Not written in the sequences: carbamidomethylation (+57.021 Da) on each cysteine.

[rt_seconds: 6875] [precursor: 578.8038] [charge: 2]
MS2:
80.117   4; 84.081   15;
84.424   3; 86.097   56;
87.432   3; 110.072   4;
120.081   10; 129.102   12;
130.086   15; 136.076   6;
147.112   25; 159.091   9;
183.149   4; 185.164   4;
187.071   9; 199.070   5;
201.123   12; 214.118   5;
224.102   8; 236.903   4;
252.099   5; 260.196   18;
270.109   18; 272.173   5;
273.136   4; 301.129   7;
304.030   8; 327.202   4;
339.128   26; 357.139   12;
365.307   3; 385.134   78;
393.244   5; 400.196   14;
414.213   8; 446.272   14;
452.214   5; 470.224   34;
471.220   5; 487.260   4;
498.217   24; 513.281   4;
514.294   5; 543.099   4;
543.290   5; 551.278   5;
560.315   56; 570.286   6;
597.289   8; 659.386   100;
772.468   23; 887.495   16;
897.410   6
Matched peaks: 84.081 is immonium K-NH3, 86.097 is immonium L/I, 129.102 is y1-H2O, 130.086 is y1-NH3, 147.112 is y1, 159.091 is immonium W, 187.071 is internal-AD, 199.070 is b2, 214.118 is internal-VN, 252.099 is b3-H2O, 260.196 is y2, 270.109 is b3, 273.136 is internal-NW-CO, 301.129 is internal-NW, 327.202 is internal-IVN, 357.139 is a4, 385.134 is b4, 400.196 is internal-VNW, 414.213 is internal-NWL, 446.272 is y3, 470.224 is a5, 498.217 is b5, 513.281 is internal-IVNW, 543.290 is y4-NH3, 560.315 is y4, 570.286 is precursor-NH3++, 597.289 is b6, 659.386 is y5, 772.468 is y6, 887.495 is y7, 897.410 is b8
Call: (pyro)-QSADIVNWLK
Est. probability: 99%
Not ruled out: none close
Mods: cyclisation to pyroglutamate on the N-terminus
Calculated mass: 1155.5924 Da
Error: +0.5 ppm
Explained intensity: 82%
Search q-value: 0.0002
Residues the ladder does not order: Q1-S2

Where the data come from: The protease used was trypsin. Tandem mass spectra were obtained on Q Exactive HF by means of HCD fragmentation.